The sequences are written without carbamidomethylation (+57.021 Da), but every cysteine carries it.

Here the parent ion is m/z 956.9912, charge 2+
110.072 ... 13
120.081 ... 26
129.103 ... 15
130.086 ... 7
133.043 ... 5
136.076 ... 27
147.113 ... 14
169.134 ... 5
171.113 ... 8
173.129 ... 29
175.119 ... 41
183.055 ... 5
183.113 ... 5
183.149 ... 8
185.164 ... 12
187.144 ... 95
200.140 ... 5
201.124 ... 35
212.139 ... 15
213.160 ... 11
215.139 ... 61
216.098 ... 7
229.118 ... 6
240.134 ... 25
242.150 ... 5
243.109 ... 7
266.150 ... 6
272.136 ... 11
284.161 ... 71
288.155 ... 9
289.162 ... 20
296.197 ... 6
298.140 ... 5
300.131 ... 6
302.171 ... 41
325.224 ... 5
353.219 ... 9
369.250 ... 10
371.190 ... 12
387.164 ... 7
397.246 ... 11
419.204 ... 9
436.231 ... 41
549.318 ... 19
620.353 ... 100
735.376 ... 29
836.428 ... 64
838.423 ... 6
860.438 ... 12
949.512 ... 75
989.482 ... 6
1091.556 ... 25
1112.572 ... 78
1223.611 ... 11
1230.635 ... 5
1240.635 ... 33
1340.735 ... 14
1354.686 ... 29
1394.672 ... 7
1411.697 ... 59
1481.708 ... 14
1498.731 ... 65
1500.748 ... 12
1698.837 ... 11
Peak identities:
120.08 → immonium F
136.08 → immonium Y
173.13 → int(LS-CO)
175.12 → y1
183.11 → int(LS-H2O)
187.14 → a2
201.12 → int(LS)
215.14 → b2
243.11 → int(NQ)
272.14 → y2-NH3
284.16 → b3-H2O
288.16 → int(SLS)
289.16 → y2
300.13 → int(GNQ)
302.17 → b3
387.16 → int(SGNQ)
397.25 → b4-H2O
419.20 → y3-NH3
436.23 → y3
549.32 → y4
620.35 → y5
735.38 → y6
836.43 → y7
949.51 → y8
1112.57 → y9
1223.61 → y10-NH3
1240.64 → y10
1354.69 → y11
1394.67 → y12-NH3
1411.70 → y12
1481.71 → y13-NH3
1498.73 → y13
1698.84 → y15
Likeliest peptide: TLSLSGNQYLTDALFNR - confident, 99%
PTMs: none | Theoretical neutral mass: 1911.9690 Da | Mass error: -0.6 ppm | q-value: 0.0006 | From protein: F-box/LRR-repeat protein 14 (LOC118274513, A0A2H1WLY3) | Position in protein: 155-171 | Observed mass: 1911.968 Da | Residues the ladder does not order: T1-L2

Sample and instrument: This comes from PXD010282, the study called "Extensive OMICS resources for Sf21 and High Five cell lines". The study covers Spodoptera frugiperda and Trichoplusia ni. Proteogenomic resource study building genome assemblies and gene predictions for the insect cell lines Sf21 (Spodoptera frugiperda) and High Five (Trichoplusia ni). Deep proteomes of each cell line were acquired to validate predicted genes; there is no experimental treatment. Experimental condition: strain: Sf21; material: cells; extract: tryptic peptides, high pH reversed-phase prefractionated; method: MaxQuant Andromeda peak list, HCD FTMS. Digestion enzyme: trypsin. Where isotope peaks gave a fragment's charge, it was converted to its singly charged m/z.